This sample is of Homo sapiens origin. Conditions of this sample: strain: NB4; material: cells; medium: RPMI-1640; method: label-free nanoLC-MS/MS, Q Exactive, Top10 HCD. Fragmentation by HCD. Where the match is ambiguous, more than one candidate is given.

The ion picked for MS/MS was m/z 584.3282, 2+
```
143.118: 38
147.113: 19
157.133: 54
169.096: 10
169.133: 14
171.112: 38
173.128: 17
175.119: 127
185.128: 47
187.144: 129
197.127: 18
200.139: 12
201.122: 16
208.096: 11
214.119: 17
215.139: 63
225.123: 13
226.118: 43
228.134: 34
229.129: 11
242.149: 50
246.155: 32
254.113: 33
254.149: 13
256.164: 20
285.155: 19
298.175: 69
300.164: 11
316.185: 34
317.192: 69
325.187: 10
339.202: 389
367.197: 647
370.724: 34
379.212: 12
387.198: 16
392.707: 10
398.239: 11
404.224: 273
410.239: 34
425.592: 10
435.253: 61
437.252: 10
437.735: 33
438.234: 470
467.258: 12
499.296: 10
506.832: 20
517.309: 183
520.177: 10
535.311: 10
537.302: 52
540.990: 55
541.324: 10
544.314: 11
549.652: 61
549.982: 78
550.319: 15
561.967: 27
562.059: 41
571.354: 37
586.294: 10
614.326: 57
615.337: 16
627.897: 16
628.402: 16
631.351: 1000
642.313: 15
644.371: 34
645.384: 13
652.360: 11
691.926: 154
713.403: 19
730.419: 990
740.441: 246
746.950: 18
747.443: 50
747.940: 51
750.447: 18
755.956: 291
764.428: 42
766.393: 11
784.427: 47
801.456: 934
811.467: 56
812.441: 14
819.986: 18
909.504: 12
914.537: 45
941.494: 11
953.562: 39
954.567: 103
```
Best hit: (pyro)-QAALAVNISAAR (0.99)
Modified residues: cyclisation to pyroglutamate on the N-terminus | Elemental formula: C50H86N16O16 | Calculated monoisotopic mass: 1166.6408 Da | Intensity explained: 72% | Measured neutral mass: 1166.642 Da | Residues the ladder does not order: Q1-A3
Identified fragments: y6 (631.351); y7 (730.419); y8 (801.456); b4 (367.197); b5 (438.234); a4 (339.202); y4 (404.224); y5 (517.309); y1 (175.119); y3 (317.192); y6-NH3 (614.326); int(AL-CO) (157.133); b6 (537.302); int(AL) (185.128); y8-NH3 (784.427); y9 (914.537); a3 (226.118); b8 (764.428); int(AV) (171.112); int(AV-CO) (143.118); int(NI) (228.134); a5 (410.239); b3 (254.113); y2 (246.155); int(AAL) (256.164); int(AVN) (285.155); int(VN) (214.119); int(IS-CO) (173.128); int(IS) (201.122); y4-NH3 (387.198); int(NI-CO) (200.139); y3-NH3 (300.164); y2-NH3 (229.129); int(LAVN) (398.239); y5-H2O (499.296)